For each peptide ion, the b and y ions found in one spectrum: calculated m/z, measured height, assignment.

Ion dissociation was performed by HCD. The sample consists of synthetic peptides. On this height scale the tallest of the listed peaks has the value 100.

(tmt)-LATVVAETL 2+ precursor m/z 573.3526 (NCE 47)
132.102  17 = y1
233.150  17 = y2
343.254  28 = b1
414.291  34 = b2
515.339  100 = b3
614.407  90 = b4
713.476  35 = b5
784.513  10 = b6

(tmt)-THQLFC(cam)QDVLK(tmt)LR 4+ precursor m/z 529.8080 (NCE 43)
175.119  31 = y1
234.642  20 = b2²⁺
288.203  6 = y2
298.671  100 = b3²⁺
323.234  3 = y3²⁺
331.218  38 = b1
355.213  12 = b4²⁺
379.776  6 = y4²⁺
428.748  3 = b5²⁺
429.310  37 = y5²⁺
468.277  68 = b2
486.824  8 = y6²⁺
508.763  1 = b6²⁺
550.853  8 = y7²⁺
596.335  14 = b3
630.868  19 = y8²⁺
645.461  2 = y3
704.403  15 = y9²⁺
709.419  3 = b4
758.545  2 = y4
760.945  4 = y10²⁺
856.488  1 = b5
972.640  3 = y6
1100.699  1 = y7

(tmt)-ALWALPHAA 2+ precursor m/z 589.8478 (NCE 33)
161.092  1 = y2
298.151  15 = y3
301.207  5 = b1
395.204  53 = y4
414.291  9 = b2
508.288  3 = y5
509.805  69 = b7²⁺
545.324  22 = b8²⁺
600.371  13 = b3
671.408  66 = b4
784.492  100 = b5
881.545  2 = b6

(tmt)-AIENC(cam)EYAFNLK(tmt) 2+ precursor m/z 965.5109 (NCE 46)
301.207  100 = b1
376.276  25 = y1
414.291  35 = b2
489.360  9 = y2
543.334  30 = b3
603.403  6 = y3
657.377  22 = b4
750.471  3 = y4
817.408  12 = b5
821.508  3 = y5
946.450  18 = b6
1109.513  6 = b7
1180.551  2 = b8

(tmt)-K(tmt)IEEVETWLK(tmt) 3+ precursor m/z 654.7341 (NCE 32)
294.218  9 = b1²⁺
338.223  2 = y3²⁺
350.760  10 = b2²⁺
376.276  56 = y1
415.281  33 = b3²⁺
479.802  65 = b4²⁺
489.360  68 = y2
529.337  44 = b5²⁺
587.428  5 = b1
593.858  100 = b6²⁺
644.382  81 = b7²⁺
675.439  43 = y3
737.421  31 = b8²⁺
776.487  43 = y4
793.963  18 = b9²⁺
829.555  3 = b3
905.529  31 = y5
958.597  9 = b4
1004.598  11 = y6
1057.666  6 = b5
1133.640  8 = y7
1186.708  9 = b6
1262.683  6 = y8
1287.756  8 = b7
1375.767  3 = y9
1473.835  2 = b8

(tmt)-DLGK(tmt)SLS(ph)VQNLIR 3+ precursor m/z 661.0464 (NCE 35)
175.119  100 = y1
288.203  8 = y2
345.197  60 = b1
401.287  8 = y3
436.784  24 = b4²⁺
458.281  16 = b2
480.300  37 = b5²⁺
515.330  18 = y4
536.842  37 = b6²⁺
643.389  17 = y5
733.918  8 = y10²⁺
742.457  80 = y6
790.926  9 = b10²⁺
847.468  7 = b11²⁺
904.010  10 = b12²⁺

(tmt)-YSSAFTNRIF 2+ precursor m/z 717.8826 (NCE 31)
166.086  6 = y1
279.170  5 = y2
393.234  25 = b1
435.271  2 = y3
480.266  11 = b2
567.298  11 = b3
578.801  100 = b8²⁺
635.343  41 = b9²⁺
638.335  26 = b4
650.362  5 = y5
785.403  38 = b5
797.430  9 = y6
868.468  11 = y7
886.451  21 = b6
955.500  16 = y8
1000.494  12 = b7
1042.532  48 = y9

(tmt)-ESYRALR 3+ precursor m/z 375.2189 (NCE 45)
175.119  100 = y1
288.203  16 = y2
359.213  40 = b1
383.222  11 = y6²⁺
446.245  36 = b2
609.308  9 = b3

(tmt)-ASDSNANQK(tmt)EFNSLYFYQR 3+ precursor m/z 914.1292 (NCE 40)
175.119  69 = y1
301.207  40 = b1
303.178  16 = y2
388.239  21 = b2
466.241  21 = y3
503.266  100 = b3
590.298  20 = b4
613.309  24 = y4
687.872  19 = b9²⁺
704.341  48 = b5
752.394  24 = b10²⁺
775.378  32 = b6
776.373  32 = y5
825.928  11 = b11²⁺
862.454  8 = y11²⁺
882.949  26 = b12²⁺
889.421  38 = b7
926.466  33 = b13²⁺
976.489  21 = y7
983.008  15 = b14²⁺
983.505  15 = y13²⁺
1017.480  21 = b8
1019.023  3 = y14²⁺
1064.539  7 = b15²⁺
1090.532  20 = y8
1119.561  10 = y16²⁺
1138.073  2 = b16²⁺
1219.605  4 = b17²⁺
1220.590  8 = y18²⁺
1237.600  30 = y9
1283.634  8 = b18²⁺
1366.643  21 = y10

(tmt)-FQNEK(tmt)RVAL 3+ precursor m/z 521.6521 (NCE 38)
132.102  26 = y1
203.139  26 = y2
302.207  1 = y3
377.239  58 = b1
408.287  100 = y5²⁺
458.309  8 = y4
472.808  6 = y6²⁺
505.297  53 = b2
529.830  12 = y7²⁺
553.324  58 = b5²⁺
593.859  28 = y8²⁺
619.340  32 = b3
680.909  3 = b7²⁺
748.383  31 = b4
1058.652  3 = y7

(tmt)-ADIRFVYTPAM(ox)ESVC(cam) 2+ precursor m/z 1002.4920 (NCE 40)
179.048  91 = y1
278.117  13 = y2
301.207  15 = b1
416.234  100 = b2
529.318  9 = b3
547.813  13 = b7²⁺
598.337  21 = b8²⁺
646.864  17 = b9²⁺
682.382  61 = b10²⁺
685.419  11 = b4
755.900  13 = b11²⁺
820.421  7 = b12²⁺
931.556  7 = b6
1094.620  7 = b7
1195.667  10 = b8

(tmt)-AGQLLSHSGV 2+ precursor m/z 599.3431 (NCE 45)
118.086  3 = y1
175.108  3 = y2
262.140  1 = y3
301.207  12 = b1
358.229  13 = b2
399.199  5 = y4
468.777  1 = b7²⁺
486.287  100 = b3
599.371  81 = b4
712.456  37 = b5
799.488  23 = b6

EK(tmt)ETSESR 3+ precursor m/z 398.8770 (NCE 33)
175.119  14 = y1
262.151  70 = y2
391.194  37 = y3
478.226  100 = y4
487.308  53 = b2
533.291  12 = y7²⁺
579.273  36 = y5
616.350  18 = b3
708.316  16 = y6